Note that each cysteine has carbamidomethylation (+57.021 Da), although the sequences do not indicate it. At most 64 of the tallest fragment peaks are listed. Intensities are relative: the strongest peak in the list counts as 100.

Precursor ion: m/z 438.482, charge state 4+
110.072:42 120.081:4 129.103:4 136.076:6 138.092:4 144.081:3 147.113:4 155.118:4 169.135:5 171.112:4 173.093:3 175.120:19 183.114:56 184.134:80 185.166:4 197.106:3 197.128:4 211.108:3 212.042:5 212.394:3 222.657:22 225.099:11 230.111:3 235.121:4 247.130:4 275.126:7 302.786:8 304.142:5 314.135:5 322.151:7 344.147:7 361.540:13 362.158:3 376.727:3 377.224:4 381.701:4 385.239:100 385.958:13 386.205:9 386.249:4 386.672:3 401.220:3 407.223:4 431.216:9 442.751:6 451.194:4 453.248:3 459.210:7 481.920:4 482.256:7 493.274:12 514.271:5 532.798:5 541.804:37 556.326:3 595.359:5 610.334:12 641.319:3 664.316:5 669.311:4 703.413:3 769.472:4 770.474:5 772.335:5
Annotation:
110.072	immonium H
169.135	internal VP-CO
175.120	y1+
183.114	a2+
197.106	internal SH-CO
197.128	internal VP
211.108	b2+
222.657	y3++
225.099	internal SH
235.121	internal HP
247.130	internal HH-CO
275.126	internal HH
304.142	internal PSH-H2O
314.135	internal PTD
322.151	internal PSH
344.147	internal SHH-H2O
361.540	y9+++
362.158	internal SHH
376.727	y6-NH3++
385.239	y6++
385.958	y13++++
386.205	y13++++ M+1
407.223	y10+++
442.751	y7++
451.194	internal HPTD
459.210	internal PSHH
481.920	y12+++
482.256	y12+++ M+1
493.274	y8++
514.271	y13+++
532.798	y9-H2O++
541.804	y9++
556.326	y4-NH3+
595.359	internal PVELR
610.334	y10++
641.319	a6+
669.311	b6+
769.472	y6+
Best hit: [Glu->pyro-Glu]-EVPSHHPTDPVELRR (confidence 65%)
Neutral mass: 1749.899 Da

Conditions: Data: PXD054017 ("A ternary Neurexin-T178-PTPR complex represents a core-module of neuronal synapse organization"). Species in the dataset: Mus musculus and Rattus norvegicus. Proteins were digested with trypsin. Method used for fragmentation: HCD.